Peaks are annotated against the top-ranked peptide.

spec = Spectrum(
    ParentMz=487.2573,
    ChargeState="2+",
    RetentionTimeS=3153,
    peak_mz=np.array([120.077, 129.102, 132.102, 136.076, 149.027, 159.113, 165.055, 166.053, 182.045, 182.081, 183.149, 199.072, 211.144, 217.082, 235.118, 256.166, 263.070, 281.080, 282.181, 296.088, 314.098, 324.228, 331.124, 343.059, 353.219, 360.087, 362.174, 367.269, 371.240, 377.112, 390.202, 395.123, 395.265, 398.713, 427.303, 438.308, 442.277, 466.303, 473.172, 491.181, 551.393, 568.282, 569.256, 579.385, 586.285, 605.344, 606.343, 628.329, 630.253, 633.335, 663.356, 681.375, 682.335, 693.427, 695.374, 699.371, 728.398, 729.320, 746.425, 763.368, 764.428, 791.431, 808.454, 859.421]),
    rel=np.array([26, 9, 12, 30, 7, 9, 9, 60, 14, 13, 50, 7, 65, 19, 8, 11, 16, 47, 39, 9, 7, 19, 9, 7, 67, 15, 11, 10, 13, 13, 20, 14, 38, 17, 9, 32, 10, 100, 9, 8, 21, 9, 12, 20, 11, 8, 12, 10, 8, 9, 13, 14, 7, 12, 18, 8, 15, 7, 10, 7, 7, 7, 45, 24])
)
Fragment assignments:
166.05,y1+
281.08,y2+
395.12,y3+
763.37,y7+
211.14,b2+
324.23,b3+
395.27,b4+
466.30,b5+
579.39,b6+
693.43,b7+
808.45,b8+
217.08,y2-CH4SO+
263.07,y2-H2O+
331.12,y3-CH4SO+
377.11,y3-H2O+
491.18,y4-NH3+
586.29,y6-CH4SO+
699.37,y7-CH4SO+
791.43,b8-NH3+
183.15,a2+
367.27,a4+
438.31,a5+
551.39,a6+
256.17,IAA internal
282.18,PIA internal
353.22,PIAA internal
Peptide: LPIAAINDM[Oxidation]
Certainty: very high, 98%
Modifications: oxidation on M9
Chemical formula: C42H72N10O14S
Theoretical neutral mass: 972.4950 Da
Explained intensity: 62%
Bonds covered: 7 of 8
Protein match: Mitochondrial pyruvate carrier 1 (MPC1, Q9Y5U8)
Location: 36-44
Protein's organism: Homo sapiens
Order not shown by the fragments: L1-P2

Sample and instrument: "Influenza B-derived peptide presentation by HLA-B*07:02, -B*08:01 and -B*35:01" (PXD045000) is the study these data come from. Sample: Homo sapiens. Experimental condition: strain: C1R.B*35:01; material: B-lymphoblastoid cells; genotype: transfected with HLA-B*35:01; treatment: uninfected; extract: HLA class I peptides immunopurified with W6/32 antibody; fraction: pool 4. Measurement was carried out with no protease digestion. The mass spectrometer was Q Exactive.